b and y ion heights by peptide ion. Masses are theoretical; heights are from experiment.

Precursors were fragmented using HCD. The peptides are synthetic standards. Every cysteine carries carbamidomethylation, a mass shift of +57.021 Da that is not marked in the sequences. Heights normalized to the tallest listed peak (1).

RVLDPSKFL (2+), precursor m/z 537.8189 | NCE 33
132.102 (0.01) "y1+" / 279.170 (0.26) "y2+" /
369.261 (0.04) "b3+" / 398.737 (0.02) "b7++" /
407.265 (0.04) "y3+" / 472.272 (0.28) "b8++" /
484.288 (1.00) "b4+" / 494.297 (0.01) "y4+" /
581.341 (0.06) "b5+" / 591.350 (0.11) "y5+" /
668.373 (0.56) "b6+" / 796.468 (0.34) "b7+"

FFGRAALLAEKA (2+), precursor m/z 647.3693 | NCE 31
218.150 (0.41) "y2+" / 295.144 (0.02) "b2+" /
347.193 (0.07) "y3+" / 382.216 (0.02) "b7++" /
418.230 (0.09) "y4+" / 438.758 (0.04) "b8++" /
474.277 (0.03) "b9++" / 500.301 (0.02) "y10++" /
508.267 (0.04) "b4+" / 531.314 (0.04) "y5+" /
538.798 (0.02) "b10++" / 573.835 (0.02) "y11++" /
602.846 (0.03) "b11++" / 650.341 (0.05) "b6+" /
763.425 (0.25) "b7+" / 876.509 (0.39) "b8+" /
947.546 (0.47) "b9+" / 999.595 (0.05) "y10+" /
1076.589 (1.00) "b10+"

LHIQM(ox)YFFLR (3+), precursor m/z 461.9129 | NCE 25
175.119 (0.10) "y1+" / 218.139 (0.03) "y3++" /
246.650 (0.06) "b4++" / 251.150 (0.11) "b2+" /
288.203 (0.14) "y2+" / 291.674 (0.06) "y4++" /
320.168 (0.27) "b5++" / 364.234 (0.07) "b3+" /
373.205 (0.02) "y5++" / 401.699 (0.02) "b6++" /
435.271 (1.00) "y3+" / 446.723 (0.01) "y6++" /
492.293 (0.30) "b4+" / 582.340 (0.79) "y4+" /
639.328 (0.48) "b5+" / 745.403 (0.28) "y5+" /
802.392 (0.28) "b6+" / 949.460 (0.03) "b7+"

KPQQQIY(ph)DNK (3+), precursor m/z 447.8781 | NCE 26
147.113 (0.02) "y1+" / 226.155 (0.27) "b2+" /
241.640 (0.06) "b4++" / 261.156 (0.18) "y2+" /
305.669 (0.09) "b5++" / 354.214 (0.11) "b3+" /
366.652 (0.06) "y5++" / 376.183 (0.13) "y3+" /
482.272 (0.14) "b4+" / 610.331 (0.47) "b5+" /
619.212 (1.00) "y4+" / 723.415 (0.08) "b6+" /
732.296 (0.27) "y5+"

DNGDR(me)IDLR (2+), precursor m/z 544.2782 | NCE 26
175.119 (0.04) "y1+" / 288.203 (1.00) "y2+" /
343.719 (0.07) "y5++" / 486.765 (0.33) "y8++" /
685.326 (0.07) "b6+" / 800.353 (0.86) "b7+" /
913.437 (0.02) "b8+"